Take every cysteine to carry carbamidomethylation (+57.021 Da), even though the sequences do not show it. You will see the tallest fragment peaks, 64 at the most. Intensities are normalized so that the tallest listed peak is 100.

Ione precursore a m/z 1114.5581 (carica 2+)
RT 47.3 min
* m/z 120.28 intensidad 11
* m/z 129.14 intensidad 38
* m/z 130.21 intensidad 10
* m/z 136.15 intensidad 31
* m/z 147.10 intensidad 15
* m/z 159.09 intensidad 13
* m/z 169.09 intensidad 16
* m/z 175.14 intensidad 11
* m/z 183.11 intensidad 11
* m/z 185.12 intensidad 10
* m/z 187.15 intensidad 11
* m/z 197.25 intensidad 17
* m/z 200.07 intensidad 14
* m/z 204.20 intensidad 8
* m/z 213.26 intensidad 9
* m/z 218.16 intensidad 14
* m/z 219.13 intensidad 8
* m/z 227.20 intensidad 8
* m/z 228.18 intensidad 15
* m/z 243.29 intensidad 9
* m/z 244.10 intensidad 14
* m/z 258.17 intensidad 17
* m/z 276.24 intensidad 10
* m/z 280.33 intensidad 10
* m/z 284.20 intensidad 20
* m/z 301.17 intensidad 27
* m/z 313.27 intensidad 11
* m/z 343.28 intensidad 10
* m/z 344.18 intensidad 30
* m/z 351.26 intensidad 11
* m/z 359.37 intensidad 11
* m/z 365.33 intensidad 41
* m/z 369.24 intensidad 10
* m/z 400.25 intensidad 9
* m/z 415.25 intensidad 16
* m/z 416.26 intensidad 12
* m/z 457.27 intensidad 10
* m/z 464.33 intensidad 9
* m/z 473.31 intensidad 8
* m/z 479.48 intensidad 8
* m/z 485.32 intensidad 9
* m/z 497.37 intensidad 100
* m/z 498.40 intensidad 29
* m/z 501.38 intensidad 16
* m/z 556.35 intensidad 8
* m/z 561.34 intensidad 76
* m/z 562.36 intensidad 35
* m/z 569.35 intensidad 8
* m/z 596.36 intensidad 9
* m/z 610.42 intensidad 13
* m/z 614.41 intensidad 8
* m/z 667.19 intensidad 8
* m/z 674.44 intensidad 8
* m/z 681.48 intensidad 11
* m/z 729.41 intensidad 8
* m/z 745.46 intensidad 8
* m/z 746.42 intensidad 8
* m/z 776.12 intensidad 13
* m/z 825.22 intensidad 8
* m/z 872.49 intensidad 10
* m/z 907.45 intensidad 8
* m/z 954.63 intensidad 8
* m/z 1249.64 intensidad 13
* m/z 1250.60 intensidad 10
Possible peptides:
1) SAVQDFKNEMGYIAIPVM[Oxidation]AK (0.99)
Formula: C99H158N24O30S2
Calculated monoisotopic mass: 2227.1017 Da
Mass error: -0.0 ppm
Bonds covered: 10 of 19
Protein: Outer membrane protein beta-barrel domain-containing protein (BB050_02377, A0AAC9D0F6)
Protein positions: 86-105
Observed mass: 2227.102 Da
Order not shown by the fragments: S1-A2, Q4-D5, F6-I13
Fragment assignments: 147.10: y1 +K; 218.16: y2 +A; 365.33: y3 +M[Oxidation]; 464.33: y4 +V; 561.34: y5 +P; 674.44: y6 +I; 745.46: y7 +A; 159.09: b2 +SA; 258.17: b3 +V; 501.38: b5 +QD; 129.14: y1-H2O; 200.07: y2-H2O; 369.24: b4-NH3; 872.49: b8-H2O; 473.31: a5; 136.15: immonium Y; 562.36: y5 isotope

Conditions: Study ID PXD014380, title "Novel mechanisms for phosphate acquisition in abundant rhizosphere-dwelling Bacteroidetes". Source organism: Flavobacterium sp. 316. Conditions of this sample: strain: DSM2064 (UW101); treatment: phosphate replete; dose: 1.4 mM KH2PO4; medium: Minimal A medium with glucose. Enzyme used for proteolysis: trypsin. Instrument: Orbitrap Fusion ETD. Fragment m/z values are accurate only to about 0.5.